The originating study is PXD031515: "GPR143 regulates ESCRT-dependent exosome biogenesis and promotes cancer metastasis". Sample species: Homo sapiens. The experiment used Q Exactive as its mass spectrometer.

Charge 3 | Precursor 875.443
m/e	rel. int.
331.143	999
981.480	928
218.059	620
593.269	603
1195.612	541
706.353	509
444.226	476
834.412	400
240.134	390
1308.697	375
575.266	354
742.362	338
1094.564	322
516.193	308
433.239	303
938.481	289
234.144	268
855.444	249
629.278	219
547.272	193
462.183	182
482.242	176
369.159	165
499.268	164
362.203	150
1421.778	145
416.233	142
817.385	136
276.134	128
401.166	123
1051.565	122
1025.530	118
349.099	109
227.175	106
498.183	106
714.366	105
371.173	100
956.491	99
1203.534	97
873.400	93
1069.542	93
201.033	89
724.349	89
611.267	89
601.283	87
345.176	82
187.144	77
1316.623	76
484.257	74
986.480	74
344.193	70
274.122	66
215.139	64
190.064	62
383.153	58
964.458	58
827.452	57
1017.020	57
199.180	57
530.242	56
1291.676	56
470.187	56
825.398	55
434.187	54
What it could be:
  GC(cam)LLMPSSEDLLLTLFQLC(cam)AQSK, probability 99%
Molecular formula: C114H190N28O36S3 | Intensity explained: 73% | Observed mass: 2623.307 Da
Assignments: internal LT-28 187.14 | a2 190.06 | internal LL-28 199.18 | internal LT 215.14 | b2 218.06 | internal LL 227.18 | y2 234.14 | internal C(cam)L 274.12 | internal FQ 276.13 | b3 331.14 | y3-18 344.19 | y3-17 345.18 | y3 362.20 | internal PSSE 401.17 | a4 416.23 | y4 433.24 | b4 444.23 | y8-18^2+ 482.24 | internal PSSED 516.19 | a5 547.27 | b5 575.27 | y5 593.27 | internal PSSEDL 629.28 | y6 706.35 | y7-17 817.39 | y7 834.41 | y8-17 964.46 | y8 981.48 | y18-17^2+ 1017.02 | y18^2+ 1025.53 | y9 1094.56 | y10 1195.61 | b11 1203.53 | y11-17 1291.68 | y11 1308.70 | b12 1316.62 | y12 1421.78